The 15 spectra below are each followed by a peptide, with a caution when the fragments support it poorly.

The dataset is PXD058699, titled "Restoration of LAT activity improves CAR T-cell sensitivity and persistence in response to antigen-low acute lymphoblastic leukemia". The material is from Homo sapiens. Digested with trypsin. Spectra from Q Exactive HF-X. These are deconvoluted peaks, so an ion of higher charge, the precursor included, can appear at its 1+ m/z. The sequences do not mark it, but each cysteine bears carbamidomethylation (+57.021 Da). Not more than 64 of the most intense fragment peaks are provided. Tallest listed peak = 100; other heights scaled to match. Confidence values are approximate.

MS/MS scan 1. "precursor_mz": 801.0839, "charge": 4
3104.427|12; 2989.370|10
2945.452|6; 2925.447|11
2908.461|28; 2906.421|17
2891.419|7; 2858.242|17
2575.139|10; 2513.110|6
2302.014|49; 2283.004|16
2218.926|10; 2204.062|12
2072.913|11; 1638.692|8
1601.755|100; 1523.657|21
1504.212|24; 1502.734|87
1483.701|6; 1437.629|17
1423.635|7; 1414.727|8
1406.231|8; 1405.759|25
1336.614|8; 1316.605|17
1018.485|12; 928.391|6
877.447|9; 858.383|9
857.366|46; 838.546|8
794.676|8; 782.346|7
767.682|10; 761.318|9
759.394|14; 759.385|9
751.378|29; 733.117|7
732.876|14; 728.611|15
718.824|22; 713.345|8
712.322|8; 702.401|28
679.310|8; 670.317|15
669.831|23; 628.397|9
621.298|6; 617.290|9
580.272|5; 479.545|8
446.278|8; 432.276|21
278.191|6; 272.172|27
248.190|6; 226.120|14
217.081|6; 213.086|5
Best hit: EDPQARPLEGSS[Phospho]SEDSPPEGQAPPSHS[Phospho]PR
Match confidence: 25%
Alternatives: EDPQARPLEGS[Phospho]SSEDSPPEGQAPPSHS[Phospho]PR (25%); EDPQARPLEGSSS[Phospho]EDSPPEGQAPPSHS[Phospho]PR (15%); EDPQARPLEGSS[Phospho]SEDSPPEGQAPPS[Phospho]HSPR (5%)
Localization is not certain.
Peaks accounted for for the first candidate: 857.37 = y7, 272.17 = y2, 669.83 = y13-H3PO4 2+, 718.82 = y13 2+, 1523.66 = y14, 759.39 = y7-H3PO4, 1018.49 = b9-H2O, 713.35 = y14-H3PO4 2+, 679.31 = b6-H2O, 479.55 = y13 3+, 1638.69 = y15, 1336.61 = b13-H3PO4, 217.08 = a2, 928.39 = y8, 621.30 = y12-H3PO4 2+, 580.27 = int PPEGQA

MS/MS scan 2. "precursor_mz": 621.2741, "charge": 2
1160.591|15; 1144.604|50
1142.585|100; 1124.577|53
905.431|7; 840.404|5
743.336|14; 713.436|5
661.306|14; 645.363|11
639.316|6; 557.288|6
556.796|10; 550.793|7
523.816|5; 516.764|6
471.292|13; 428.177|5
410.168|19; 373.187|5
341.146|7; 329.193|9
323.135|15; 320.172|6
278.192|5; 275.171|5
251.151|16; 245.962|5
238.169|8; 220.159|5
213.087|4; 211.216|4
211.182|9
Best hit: [Gln->pyro-Glu]-QTQSASST[Phospho]LQK
Match confidence: 75%
Alternatives: [Gln->pyro-Glu]-QTQSAS[Phospho]STLQK (15%); [Gln->pyro-Glu]-QTQSASS[Phospho]TLQK (10%)
Localization is not certain.
Peaks accounted for for the first candidate: 410.17 = b4-H2O, 323.14 = b3-H2O, 743.34 = y6, 471.29 = y4-H3PO4, 645.36 = y6-H3PO4, 341.15 = b3, 516.76 = y10-H3PO4 2+, 428.18 = b4, 275.17 = y2, 213.09 = b2

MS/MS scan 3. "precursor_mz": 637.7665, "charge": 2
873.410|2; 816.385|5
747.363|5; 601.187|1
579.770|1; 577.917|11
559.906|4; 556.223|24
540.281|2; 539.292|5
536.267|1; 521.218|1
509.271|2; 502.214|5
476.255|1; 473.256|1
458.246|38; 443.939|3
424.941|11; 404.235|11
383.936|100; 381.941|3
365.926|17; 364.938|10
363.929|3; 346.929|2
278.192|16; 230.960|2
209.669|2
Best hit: ATSTS[Phospho]PNSQSSK
Match confidence: 75%
Alternatives: ATST[Phospho]SPNSQSSK (5%)
Localization is not certain.
Peaks accounted for for the first candidate: 747.36 = y7, 816.39 = y8-H3PO4, 536.27 = y5

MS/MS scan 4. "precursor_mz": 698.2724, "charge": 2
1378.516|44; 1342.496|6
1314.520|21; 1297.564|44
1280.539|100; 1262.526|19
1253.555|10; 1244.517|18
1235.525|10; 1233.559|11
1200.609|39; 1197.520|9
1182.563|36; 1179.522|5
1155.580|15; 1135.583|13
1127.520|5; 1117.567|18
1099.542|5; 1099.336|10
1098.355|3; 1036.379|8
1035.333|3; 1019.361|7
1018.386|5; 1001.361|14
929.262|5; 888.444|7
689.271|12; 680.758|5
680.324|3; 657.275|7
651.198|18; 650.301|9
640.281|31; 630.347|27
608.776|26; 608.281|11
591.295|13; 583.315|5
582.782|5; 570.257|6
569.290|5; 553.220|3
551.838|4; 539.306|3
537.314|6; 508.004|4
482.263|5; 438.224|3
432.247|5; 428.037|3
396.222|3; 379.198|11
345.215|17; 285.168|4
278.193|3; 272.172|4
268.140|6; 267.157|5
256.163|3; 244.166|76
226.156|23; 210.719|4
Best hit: QRS[Phospho]M[Oxidation]S[Phospho]PTSTPK
Match confidence: 95%
Peaks accounted for: 244.17 = y2, 630.35 = y6, 226.16 = y2-H2O, 345.22 = y3, 689.27 = p-H2O 2+, 268.14 = b2-NH3, 267.16 = b2-H2O, 432.25 = y4, 285.17 = b2

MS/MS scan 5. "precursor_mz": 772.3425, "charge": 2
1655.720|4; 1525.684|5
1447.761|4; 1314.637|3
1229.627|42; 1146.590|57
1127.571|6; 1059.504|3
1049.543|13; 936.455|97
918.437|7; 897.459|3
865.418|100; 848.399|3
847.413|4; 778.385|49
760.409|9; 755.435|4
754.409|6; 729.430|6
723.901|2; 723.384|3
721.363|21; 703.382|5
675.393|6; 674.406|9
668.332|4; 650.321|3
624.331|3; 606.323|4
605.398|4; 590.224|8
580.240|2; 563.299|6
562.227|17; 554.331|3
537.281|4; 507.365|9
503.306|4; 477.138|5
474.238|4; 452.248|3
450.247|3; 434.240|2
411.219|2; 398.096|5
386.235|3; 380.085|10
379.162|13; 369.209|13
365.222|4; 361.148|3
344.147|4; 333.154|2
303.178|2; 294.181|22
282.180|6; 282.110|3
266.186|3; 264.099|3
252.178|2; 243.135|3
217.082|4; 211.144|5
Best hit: EST[Phospho]PLASGPSSFQR
Match confidence: 80%
Alternatives: ES[Phospho]TPLASGPSSFQR (20%)
Localization is not certain.
Peaks accounted for for the first candidate: 865.42 = y8, 936.46 = y9, 1146.59 = y11, 778.39 = y7, 1229.63 = y12-H3PO4, 721.36 = y6, 1049.54 = y10, 380.09 = b3-H2O, 590.22 = b5-H2O, 918.44 = y9-H2O, 282.18 = int PLA, 211.14 = int PL, 398.10 = b3, 477.14 = b4-H2O, 668.33 = b7-H3PO4, 537.28 = y4, 217.08 = b2, 847.41 = y8-H2O, 848.40 = y8-NH3, 450.25 = y3, 303.18 = y2

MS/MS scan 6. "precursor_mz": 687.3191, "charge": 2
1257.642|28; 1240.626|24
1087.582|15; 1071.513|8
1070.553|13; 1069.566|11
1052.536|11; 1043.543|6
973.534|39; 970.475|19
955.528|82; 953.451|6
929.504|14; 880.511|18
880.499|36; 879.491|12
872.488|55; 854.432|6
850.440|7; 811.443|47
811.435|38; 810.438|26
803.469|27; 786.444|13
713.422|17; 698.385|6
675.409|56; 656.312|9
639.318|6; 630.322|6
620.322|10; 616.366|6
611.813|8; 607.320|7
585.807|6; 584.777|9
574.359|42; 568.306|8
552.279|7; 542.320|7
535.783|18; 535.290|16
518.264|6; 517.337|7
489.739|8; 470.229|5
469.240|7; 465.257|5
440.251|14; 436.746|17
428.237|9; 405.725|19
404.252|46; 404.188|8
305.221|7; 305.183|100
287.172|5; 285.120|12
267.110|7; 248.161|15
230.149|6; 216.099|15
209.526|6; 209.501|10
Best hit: STNTS[Phospho]QTGLVGTK
Match confidence: 99%
Peaks accounted for: 305.18 = y3, 675.41 = y7, 872.49 = y9-H3PO4, 404.25 = y4, 574.36 = y6, 973.53 = y10-H3PO4, 803.47 = y8, 436.75 = y9-H3PO4 2+, 248.16 = y2, 1087.58 = y11-H3PO4, 216.10 = int TN, 786.44 = y8-NH3, 285.12 = b3-H2O, 1071.51 = y10, 517.34 = y5, 230.15 = y2-H2O, 287.17 = y3-H2O

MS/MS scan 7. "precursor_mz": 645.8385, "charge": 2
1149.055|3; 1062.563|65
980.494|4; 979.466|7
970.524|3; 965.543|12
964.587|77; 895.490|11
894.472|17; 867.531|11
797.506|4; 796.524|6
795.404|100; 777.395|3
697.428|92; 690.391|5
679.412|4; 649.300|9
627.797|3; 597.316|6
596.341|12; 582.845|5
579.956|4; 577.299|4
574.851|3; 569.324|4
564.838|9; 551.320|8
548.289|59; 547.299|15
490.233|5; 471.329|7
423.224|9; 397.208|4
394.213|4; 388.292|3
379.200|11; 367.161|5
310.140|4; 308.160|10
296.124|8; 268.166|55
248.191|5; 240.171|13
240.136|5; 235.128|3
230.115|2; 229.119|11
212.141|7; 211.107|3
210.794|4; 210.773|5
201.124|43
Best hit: EVPAVPET[Phospho]LKK
Match confidence: 99%
Peaks accounted for: 795.40 = y6, 697.43 = y6-H3PO4, 964.59 = y9-H3PO4, 1062.56 = y9, 268.17 = int VPA, 201.12 = a2, 894.47 = y7, 379.20 = b4-H2O, 229.12 = b2, 867.53 = y8-H3PO4, 308.16 = b3-H2O, 649.30 = int PET[Phospho]LK, 471.33 = y4-H3PO4, 397.21 = b4, 777.40 = y6-H2O, 388.29 = y3, 211.11 = b2-H2O

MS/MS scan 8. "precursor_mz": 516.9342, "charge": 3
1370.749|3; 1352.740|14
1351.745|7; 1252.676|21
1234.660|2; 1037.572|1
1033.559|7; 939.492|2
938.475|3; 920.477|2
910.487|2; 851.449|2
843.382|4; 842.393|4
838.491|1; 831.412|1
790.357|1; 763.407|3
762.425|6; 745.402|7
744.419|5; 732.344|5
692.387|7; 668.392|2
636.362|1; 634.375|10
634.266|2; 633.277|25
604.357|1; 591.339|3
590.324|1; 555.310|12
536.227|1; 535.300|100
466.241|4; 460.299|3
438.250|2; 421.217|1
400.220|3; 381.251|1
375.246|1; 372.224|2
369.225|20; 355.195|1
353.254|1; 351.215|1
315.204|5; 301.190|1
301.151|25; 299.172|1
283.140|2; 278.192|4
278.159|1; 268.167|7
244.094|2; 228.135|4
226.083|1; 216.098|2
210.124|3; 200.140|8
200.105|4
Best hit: VVGGSLRGAQAAS[Phospho]PAK
Match confidence: 90%
Peaks accounted for: 1252.68 = y14-H3PO4, 200.14 = y2-H2O, 1351.75 = y15-H3PO4, 315.20 = y3, 228.14 = y5-H3PO4 2+, 400.22 = b5, 372.22 = a5

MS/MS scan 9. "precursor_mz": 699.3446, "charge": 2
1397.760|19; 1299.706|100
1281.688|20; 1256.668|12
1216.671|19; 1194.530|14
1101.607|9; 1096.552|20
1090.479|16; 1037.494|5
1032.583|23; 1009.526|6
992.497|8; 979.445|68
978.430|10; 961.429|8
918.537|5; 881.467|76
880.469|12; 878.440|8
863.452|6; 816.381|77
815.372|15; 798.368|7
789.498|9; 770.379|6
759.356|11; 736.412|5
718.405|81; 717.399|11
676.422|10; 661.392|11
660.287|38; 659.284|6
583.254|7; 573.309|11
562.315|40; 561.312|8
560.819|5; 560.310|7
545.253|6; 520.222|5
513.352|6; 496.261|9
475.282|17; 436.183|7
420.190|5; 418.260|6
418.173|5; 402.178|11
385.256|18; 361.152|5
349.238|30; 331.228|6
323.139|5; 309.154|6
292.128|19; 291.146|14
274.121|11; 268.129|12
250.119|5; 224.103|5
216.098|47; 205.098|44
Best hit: T[Phospho]PSNELYKPLR
Match confidence: 90%
Peaks accounted for: 1032.58 = y8, 1216.67 = y10, 385.26 = y3, 268.13 = b3-H3PO4, 1101.61 = y9-H2O, 789.50 = y6, 560.31 = y9 2+, 513.35 = y4, 918.54 = y7

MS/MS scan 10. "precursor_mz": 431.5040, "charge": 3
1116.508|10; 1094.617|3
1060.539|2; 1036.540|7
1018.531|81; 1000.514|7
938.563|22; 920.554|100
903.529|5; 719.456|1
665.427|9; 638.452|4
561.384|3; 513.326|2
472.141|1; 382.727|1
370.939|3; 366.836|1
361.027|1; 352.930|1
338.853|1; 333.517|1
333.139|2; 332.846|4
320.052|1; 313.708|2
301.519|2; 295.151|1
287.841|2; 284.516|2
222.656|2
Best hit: MDY[Phospho]EDDRLR
Match confidence: 60%
Peaks accounted for: 222.66 = y3 2+

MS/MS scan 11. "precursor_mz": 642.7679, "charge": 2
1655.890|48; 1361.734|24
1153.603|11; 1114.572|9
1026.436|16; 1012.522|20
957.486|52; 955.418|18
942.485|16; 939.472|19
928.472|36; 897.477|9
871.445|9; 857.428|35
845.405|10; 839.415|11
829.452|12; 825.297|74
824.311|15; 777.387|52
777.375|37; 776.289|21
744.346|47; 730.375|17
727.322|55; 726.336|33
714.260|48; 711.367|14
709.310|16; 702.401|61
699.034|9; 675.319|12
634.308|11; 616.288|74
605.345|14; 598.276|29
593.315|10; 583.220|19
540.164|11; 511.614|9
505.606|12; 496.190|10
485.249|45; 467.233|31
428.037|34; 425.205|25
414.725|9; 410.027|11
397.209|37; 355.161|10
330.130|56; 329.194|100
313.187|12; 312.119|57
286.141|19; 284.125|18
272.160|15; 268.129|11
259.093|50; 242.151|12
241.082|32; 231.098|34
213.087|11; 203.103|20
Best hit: EEALQMSS[Phospho]PGR
Match confidence: 95%
Peaks accounted for: 329.19 = y3, 616.29 = y6-H3PO4, 825.30 = y7-NH3, 312.12 = b3-H2O, 330.13 = b3, 259.09 = b2, 714.26 = y6, 744.35 = y7-H3PO4, 485.25 = y5-H3PO4, 928.47 = y9-H3PO4, 857.43 = y8-H3PO4, 231.10 = a2, 241.08 = b2-H2O, 425.21 = b4-H2O, 583.22 = y5, 955.42 = y8, 1026.44 = y9, 824.31 = y7-H2O, 313.19 = int ALQ, 242.15 = int LQ, 496.19 = y4

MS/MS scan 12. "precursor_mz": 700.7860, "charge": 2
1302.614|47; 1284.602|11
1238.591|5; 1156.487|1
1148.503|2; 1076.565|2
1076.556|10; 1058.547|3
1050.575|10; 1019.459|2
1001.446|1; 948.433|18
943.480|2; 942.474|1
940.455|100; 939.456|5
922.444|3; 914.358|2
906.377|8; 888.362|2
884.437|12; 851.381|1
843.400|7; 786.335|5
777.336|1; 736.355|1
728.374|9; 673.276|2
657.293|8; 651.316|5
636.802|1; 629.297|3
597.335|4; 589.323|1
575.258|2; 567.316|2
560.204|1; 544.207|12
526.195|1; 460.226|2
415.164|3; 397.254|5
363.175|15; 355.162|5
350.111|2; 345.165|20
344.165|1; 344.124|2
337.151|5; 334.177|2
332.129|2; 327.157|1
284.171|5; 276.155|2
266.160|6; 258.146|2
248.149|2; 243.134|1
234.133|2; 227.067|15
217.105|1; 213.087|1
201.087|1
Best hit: [Acetyl]-S[Phospho]DKPDM[Oxidation]AEIEK
Match confidence: 90%
Peaks accounted for: 948.43 = y8, 227.07 = b2-H3PO4, 884.44 = y8-CH4SO, 355.16 = b3-H3PO4, 258.15 = y2-H2O, 276.16 = y2, 914.36 = b8-H3PO4, 736.36 = y6, 589.32 = y5, 851.38 = y7, 1156.49 = b10-H3PO4

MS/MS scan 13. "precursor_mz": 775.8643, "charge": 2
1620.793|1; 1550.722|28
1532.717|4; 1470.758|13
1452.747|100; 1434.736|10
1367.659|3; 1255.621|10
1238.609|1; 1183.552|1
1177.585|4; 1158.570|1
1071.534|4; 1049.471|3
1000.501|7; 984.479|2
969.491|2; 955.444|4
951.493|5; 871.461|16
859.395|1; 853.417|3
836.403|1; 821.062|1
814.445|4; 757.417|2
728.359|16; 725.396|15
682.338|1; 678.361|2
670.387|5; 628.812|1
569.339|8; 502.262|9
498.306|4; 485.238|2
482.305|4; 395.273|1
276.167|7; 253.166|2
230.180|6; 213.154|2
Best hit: LRLDTGS[Phospho]PEPETR
Match confidence: 85%
Alternatives: LRLDT[Phospho]GSPEPETR (5%)
Localization is not certain.
Peaks accounted for for the first candidate: 1550.72 = p, 728.36 = y6, 725.40 = b7-H3PO4, 502.26 = y4, 276.17 = y2, 951.49 = b9-H3PO4, 1177.59 = b11-H3PO4, 498.31 = b4, 955.44 = y9-H3PO4, 1049.47 = b9, 485.24 = y4-NH3, 253.17 = b2-NH3, 1183.55 = y11-H3PO4

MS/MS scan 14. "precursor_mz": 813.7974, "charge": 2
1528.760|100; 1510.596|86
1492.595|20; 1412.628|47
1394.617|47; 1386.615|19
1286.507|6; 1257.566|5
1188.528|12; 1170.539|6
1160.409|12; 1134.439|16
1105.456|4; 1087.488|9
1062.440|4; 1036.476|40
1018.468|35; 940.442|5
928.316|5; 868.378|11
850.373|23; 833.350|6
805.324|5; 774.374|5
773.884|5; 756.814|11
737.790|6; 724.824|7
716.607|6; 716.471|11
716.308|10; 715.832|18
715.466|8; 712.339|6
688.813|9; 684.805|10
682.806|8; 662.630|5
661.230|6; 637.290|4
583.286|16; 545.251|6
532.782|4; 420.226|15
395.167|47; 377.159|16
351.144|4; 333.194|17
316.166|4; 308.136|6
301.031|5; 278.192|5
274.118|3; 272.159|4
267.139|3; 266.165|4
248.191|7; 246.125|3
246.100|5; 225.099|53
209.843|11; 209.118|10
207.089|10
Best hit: HSTS[Phospho]PAS[Phospho]SEYSWK
Match confidence: 50%
Alternatives: HSTS[Phospho]PASS[Phospho]EYSWK (40%); HST[Phospho]SPAS[Phospho]SEYSWK (5%)
Localization is not certain.
Peaks accounted for for the first candidate: 225.10 = b2, 395.17 = b4-H3PO4, 1036.48 = y9-H3PO4, 333.19 = y2, 1134.44 = y9, 583.29 = y4, 420.23 = y3, 868.38 = y7-H3PO4, 207.09 = b2-H2O, 661.23 = b6, 712.34 = y5, 308.14 = b3-H2O, 316.17 = y2-NH3

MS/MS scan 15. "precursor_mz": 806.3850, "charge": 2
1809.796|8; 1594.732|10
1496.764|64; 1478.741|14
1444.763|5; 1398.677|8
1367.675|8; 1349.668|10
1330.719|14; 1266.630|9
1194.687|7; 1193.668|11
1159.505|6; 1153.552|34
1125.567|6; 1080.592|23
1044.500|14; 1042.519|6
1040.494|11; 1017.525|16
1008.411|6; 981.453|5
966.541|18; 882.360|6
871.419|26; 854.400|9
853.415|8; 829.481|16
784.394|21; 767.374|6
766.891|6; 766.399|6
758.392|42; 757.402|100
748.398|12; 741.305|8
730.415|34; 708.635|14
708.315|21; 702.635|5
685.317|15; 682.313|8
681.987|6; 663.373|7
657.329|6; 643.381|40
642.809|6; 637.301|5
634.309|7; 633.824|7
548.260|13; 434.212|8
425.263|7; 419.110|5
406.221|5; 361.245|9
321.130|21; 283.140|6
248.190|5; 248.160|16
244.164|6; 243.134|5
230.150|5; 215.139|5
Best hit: S[Phospho]NHLNHVSPGQLTK
Match confidence: 99%
Peaks accounted for: 757.40 = p-H3PO4 2+, 643.38 = y6, 730.42 = y7, 1153.55 = b11-H3PO4, 871.42 = b8-H3PO4, 1080.59 = y10, 784.39 = b7-H3PO4, 321.13 = b3-H3PO4, 966.54 = y9, 248.16 = y2, 829.48 = y8, 685.32 = b6-H3PO4, 1330.72 = y12, 548.26 = b5-H3PO4, 1193.67 = y11, 361.25 = y3, 1266.63 = b12-H3PO4, 434.21 = b4-H3PO4, 1367.68 = b13-H3PO4, 633.82 = b12-H3PO4 2+, 882.36 = b7, 283.14 = int PGQ, 230.15 = y2-H2O, 1444.76 = y13, 215.14 = int LT, 419.11 = b3